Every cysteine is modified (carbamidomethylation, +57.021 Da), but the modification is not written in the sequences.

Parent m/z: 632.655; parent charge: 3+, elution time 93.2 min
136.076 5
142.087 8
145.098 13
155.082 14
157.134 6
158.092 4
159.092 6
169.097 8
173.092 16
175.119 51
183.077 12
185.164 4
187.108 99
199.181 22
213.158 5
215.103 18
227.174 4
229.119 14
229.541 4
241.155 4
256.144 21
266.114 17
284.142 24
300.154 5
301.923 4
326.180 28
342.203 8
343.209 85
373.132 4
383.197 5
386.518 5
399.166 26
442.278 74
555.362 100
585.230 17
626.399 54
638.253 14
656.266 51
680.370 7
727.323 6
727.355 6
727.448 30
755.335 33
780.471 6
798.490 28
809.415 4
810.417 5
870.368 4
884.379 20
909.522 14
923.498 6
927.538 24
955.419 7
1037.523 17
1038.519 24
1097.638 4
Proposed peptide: DVPWDGEAVEATALVPAR
How sure: 99%
PTMs: none
Monoisotopic mass: 1894.9425 Da
Backbone bonds with an ion: 10 of 17
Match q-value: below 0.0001
Neutral mass: 1894.943 Da
Interpreted peaks: 145.098 -> internal AT-28 | 155.082 -> internal AT-18 | 158.092 -> y1-17 | 159.092 -> imm W | 169.097 -> internal PA | 173.092 -> internal AT | 175.119 -> y1 | 185.164 -> internal LV-28 | 187.108 -> a2 | 213.158 -> internal LV | 215.103 -> b2 | 229.119 -> internal VE | 256.144 -> internal PW-28 | 284.142 -> internal PW | 300.154 -> internal EAV | 326.180 -> y3-17 | 343.209 -> y3 | 399.166 -> internal PWD | 442.278 -> y4 | 555.362 -> y5 | 585.230 -> internal PWDGE | 626.399 -> y6 | 656.266 -> internal PWDGEA | 727.448 -> y7 | 780.471 -> y8-18 | 798.490 -> y8 | 870.368 -> b8 | 909.522 -> y9-18 | 1097.638 -> y11

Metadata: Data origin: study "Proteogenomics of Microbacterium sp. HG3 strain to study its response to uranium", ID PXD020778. Sample from Microbacterium sp. Experimental condition: strain: HG3. Digest: trypsin. Analysis was carried out on Q Exactive HF.